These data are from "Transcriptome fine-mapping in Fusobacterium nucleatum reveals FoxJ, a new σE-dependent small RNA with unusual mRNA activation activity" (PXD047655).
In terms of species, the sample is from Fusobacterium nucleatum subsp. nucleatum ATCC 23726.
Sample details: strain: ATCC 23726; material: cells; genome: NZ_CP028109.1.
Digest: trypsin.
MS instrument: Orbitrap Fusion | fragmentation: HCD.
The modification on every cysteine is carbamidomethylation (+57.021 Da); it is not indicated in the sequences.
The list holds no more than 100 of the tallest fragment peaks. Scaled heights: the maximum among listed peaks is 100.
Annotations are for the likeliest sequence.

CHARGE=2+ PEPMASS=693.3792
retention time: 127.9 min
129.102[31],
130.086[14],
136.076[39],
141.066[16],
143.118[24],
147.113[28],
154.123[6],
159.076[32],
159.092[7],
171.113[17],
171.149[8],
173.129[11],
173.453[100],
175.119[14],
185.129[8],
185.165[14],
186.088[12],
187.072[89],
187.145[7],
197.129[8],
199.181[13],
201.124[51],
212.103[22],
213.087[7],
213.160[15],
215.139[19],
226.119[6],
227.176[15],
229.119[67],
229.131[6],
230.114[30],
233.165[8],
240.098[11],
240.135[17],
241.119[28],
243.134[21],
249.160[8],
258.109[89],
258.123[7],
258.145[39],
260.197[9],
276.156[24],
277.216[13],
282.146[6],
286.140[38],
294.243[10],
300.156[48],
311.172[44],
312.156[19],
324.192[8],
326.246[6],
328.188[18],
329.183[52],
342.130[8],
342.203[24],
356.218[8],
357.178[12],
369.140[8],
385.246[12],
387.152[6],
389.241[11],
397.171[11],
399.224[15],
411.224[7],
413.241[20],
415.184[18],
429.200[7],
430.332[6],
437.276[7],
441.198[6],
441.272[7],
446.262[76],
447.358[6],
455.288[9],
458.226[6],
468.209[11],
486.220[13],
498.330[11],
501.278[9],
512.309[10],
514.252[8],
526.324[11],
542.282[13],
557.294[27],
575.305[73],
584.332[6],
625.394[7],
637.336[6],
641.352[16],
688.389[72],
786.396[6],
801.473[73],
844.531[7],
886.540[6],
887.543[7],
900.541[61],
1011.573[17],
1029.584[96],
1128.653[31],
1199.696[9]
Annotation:
1029.584,y9
187.072,b2
258.109,b3
446.262,y4
575.305,y5
801.473,y7
688.389,y6
229.119,int(VE)
900.541,y8
329.183,a4
201.124,int(VE-CO)
300.156,int(AVE)
258.145,y2-H2O
286.140,int(N[Deamidated]AV)
159.076,a2
1128.653,y10
129.102,y1-H2O
230.114,a3
147.113,y1
557.294,y5-H2O
342.203,int(EVL)
276.156,y2
143.118,int(AV-CO)
243.134,int(LE)
413.241,int(LLEG)
215.139,int(LE-CO)
415.184,int(N[Deamidated]AVE)
328.188,int(VEV)
1011.573,y9-H2O
171.113,int(AV)
213.160,int(VL)
227.176,int(LL)
399.224,int(AVEV)
185.165,int(VL-CO)
130.086,y1-NH3
199.181,int(LL-CO)
486.220,b5
357.178,b4
389.241,y3
240.098,b3-H2O
468.209,b5-H2O
455.288,int(EVLL)
1199.696,y11
324.192,int(EVL-H2O)
356.218,int(LLE)
429.200,int(EGLE)
441.272,int(VEVL)
282.146,int(AVE-H2O)
458.226,a5
326.246,int(VLL)
Best candidate: AN[Deamidated]AVEVLLEGLEK, 0.98
PTMs: deamidation on N2; Calculated mass: 1384.7450 Da; Precursor error: -0.8 ppm; Explained intensity: 70%; Organism: Fusobacterium nucleatum; Stretches of unproven order: A1-N2